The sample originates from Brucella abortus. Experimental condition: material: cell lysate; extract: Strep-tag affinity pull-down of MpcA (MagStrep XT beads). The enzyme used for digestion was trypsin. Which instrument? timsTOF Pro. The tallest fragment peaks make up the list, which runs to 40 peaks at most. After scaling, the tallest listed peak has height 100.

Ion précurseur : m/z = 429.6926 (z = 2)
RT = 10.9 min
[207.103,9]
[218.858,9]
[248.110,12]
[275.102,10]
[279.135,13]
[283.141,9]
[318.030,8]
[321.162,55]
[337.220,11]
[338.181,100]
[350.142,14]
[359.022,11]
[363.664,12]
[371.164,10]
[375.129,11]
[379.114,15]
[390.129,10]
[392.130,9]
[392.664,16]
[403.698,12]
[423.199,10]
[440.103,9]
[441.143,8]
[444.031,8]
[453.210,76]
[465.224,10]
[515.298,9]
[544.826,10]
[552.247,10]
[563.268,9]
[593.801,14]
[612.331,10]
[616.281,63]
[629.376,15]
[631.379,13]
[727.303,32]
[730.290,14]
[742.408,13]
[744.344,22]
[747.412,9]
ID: GGQYDYR, 99%
Formula: C37H51N11O13
Share of listed intensity explained: 44%
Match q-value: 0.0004
Protein: ABC transporter, periplasmic substrate-binding protein, hypothetical (BruAb1_0010, Q57G01)
Position in protein: 286-292
Organism: Brucella abortus
Neutral mass: 857.371 Da
Order not fixed by the main ion series: Y6-R7
Peak labels:
m/z 338.181: y2
m/z 453.210: y3
m/z 616.281: y4
m/z 727.303: y5-NH3
m/z 744.344: y5
m/z 392.664: y6-NH3²⁺
m/z 363.664: y5-H2O²⁺